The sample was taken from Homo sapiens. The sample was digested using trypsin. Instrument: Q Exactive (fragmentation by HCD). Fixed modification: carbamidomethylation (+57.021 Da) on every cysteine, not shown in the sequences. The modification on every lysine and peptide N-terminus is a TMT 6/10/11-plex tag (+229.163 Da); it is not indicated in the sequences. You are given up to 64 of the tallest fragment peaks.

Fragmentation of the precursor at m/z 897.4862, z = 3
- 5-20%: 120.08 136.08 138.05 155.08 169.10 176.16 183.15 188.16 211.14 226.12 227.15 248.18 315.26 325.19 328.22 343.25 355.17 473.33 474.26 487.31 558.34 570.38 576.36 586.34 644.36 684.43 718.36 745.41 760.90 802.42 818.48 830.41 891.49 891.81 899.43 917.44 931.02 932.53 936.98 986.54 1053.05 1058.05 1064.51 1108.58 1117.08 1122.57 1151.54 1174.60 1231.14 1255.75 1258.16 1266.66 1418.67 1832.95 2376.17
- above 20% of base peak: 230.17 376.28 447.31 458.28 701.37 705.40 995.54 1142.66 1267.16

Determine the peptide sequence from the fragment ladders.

The neutral mass is 2689.437 Da for the 3+ precursor at m/z 897.4862.

Here is the y series, read from the C-terminus and starting from water plus a proton (19.018):
y1 376.28: +357.26 = K(+229.16)
y2 447.31: +71.03 = A
y3 576.36: +129.05 = E
y4 705.40: +129.04 = E
y5 818.48: +113.08 = L/I
y6 932.53: +114.05 = N
y8 1142.66: +210.13 = a gap that could be L/I + P
y9 1255.75: +113.09 = L/I
MH+ - last y ion: 1434.69 = residues left unassigned

b ions, from the N-terminus, starting at a proton (1.007):
b1 343.25: +342.24 = L/I with the terminal +229.16
b2 458.28: +115.03 = D
b3 586.34: +128.06 = Q
b4 701.37: +115.03 = D
b5 830.41: +129.04 = E
b6 917.44: +87.03 = S
b7 1064.51: +147.07 = F
b8 1151.54: +87.03 = S

Between the cleavages of b 1151.54 and y 1255.75, by the precursor mass: 284.16 = a gap that could be Q + R

So far the sequence reads LDQDESFS[284.16]L[210.13]NLEEAK, with masses in place of the unread parts. Read L as L or I.

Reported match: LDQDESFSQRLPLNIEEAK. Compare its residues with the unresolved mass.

QR accounts for the 284.16 gap (calc. 284.160).
PL accounts for the 210.13 gap (calc. 210.137).
The peptide's calculated mass is 2689.433 Da.

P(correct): 99%
Matched peaks: 376.28 [y1 +K], 447.31 [y2 +A], 576.36 [y3 +E], 705.40 [y4 +E], 818.48 [y5 +I], 932.53 [y6 +N], 1142.66 [y8 +PL], 1255.75 [y9 +L], 931.02 [y14^2], 995.54 [y15^2 +E], 1053.05 [y16^2 +D], 1117.08 [y17^2 +Q], 1174.60 [y18^2 +D], 343.25 [b1 +L], 458.28 [b2 +D], 586.34 [b3 +Q], 701.37 [b4 +D], 830.41 [b5 +E], 917.44 [b6 +S], 1064.51 [b7 +F], 1151.54 [b8 +S], 718.36 [b10^2 +QR], 936.98 [b14^2], 1058.05 [b16^2 +IE], 1122.57 [b17^2 +E], 986.54 [y15-H2O^2], 1108.58 [y17-NH3^2], 899.43 [b6-H2O], 1418.67 [b10-NH3], 315.26 [a1], 558.34 [a3], 891.49 [p-H2O^3], 891.81 [p-NH3^3], 183.15 [internal-LP-CO], 211.14 [internal-LP], 325.19 [internal-PLN], 120.08 [immonium F], 230.17 [tag ion]